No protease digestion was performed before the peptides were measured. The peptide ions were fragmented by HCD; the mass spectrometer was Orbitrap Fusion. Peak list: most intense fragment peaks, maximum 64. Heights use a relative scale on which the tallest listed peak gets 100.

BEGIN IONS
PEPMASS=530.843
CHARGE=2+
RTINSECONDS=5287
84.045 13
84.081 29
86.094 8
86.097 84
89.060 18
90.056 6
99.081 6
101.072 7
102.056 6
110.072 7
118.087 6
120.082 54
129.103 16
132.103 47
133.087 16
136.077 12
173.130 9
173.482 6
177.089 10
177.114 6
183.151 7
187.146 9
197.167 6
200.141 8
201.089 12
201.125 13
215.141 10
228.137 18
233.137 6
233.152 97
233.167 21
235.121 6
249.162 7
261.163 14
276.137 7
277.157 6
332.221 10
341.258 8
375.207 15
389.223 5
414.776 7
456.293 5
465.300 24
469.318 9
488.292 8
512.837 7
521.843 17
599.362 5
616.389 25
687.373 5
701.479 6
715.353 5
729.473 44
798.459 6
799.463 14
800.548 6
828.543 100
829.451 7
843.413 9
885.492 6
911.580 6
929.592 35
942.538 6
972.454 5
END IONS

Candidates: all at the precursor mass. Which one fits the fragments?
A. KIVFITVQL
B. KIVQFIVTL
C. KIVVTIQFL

Option B. Counting the matched b and y ions gives 4 for A, 11 for B and 4 for C.

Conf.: 99%
Explained peaks: 84.045 imm. Q-NH3, 84.081 imm. K-NH3, 86.097 imm. L/I, 101.072 imm. Q, 120.082 imm. F, 132.103 y1, 173.130 internal VT-CO, 200.141 internal VQ-CO, 201.125 internal VT, 215.141 y2-H2O, 228.137 internal VQ, 233.152 y2, 233.167 internal FI-CO, 261.163 internal FI, 276.137 internal QF, 332.221 y3, 341.258 b3, 375.207 internal VQF, 389.223 internal QFI, 414.776 b7 2+, 456.293 b8-H2O 2+, 465.300 b8 2+, 469.318 b4, 488.292 internal IVQF, 521.843 prec-H2O 2+, 599.362 b5-NH3, 616.389 b5, 701.479 a6, 729.473 b6, 800.548 a7, 828.543 b7, 911.580 b8-H2O, 929.592 b8